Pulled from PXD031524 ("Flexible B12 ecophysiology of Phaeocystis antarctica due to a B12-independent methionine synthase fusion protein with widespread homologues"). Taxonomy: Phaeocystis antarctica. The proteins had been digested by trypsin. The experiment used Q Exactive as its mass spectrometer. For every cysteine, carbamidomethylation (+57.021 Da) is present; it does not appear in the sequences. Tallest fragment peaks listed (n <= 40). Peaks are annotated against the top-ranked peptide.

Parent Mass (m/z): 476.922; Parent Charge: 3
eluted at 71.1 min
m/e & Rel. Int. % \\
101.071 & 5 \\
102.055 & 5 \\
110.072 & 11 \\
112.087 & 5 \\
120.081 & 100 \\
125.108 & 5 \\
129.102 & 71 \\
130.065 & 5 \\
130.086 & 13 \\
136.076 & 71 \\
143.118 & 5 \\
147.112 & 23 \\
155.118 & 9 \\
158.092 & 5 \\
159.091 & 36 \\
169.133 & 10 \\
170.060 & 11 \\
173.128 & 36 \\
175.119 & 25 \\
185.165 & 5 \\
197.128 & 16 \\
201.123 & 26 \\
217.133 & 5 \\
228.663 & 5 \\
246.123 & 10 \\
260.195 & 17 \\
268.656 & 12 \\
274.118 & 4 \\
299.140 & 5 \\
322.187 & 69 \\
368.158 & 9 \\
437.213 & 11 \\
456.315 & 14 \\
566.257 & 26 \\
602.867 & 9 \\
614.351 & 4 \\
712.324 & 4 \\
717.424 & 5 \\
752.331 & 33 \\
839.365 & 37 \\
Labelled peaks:
imm F	120.081
y1-H2O+	129.102
y1-NH3+	130.086
imm Y	136.076
y1+	147.112
y4++	228.663
y2+	260.195
internal YFG	368.158
y4+	456.315
b6+	712.324
y6+	717.424
Interpretation: TDKYFGFNPVIK - strong, 90%
PTMs: none | Calculated mass: 1427.7449 Da | Matched intensity: 43% | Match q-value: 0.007 | Protein's organism: Phaeocystis antarctica | Stretches of unproven order: T1-G6, F7-N8, P9-V10
Another precursor seems to contribute: LSWEDFR, 2+, precursor 476.73. Ions: y1+ 175.119, b2+ 201.123, y2+ 322.187, y3+ 437.213, y4+ 566.257, y5+ 752.331, y6+ 839.365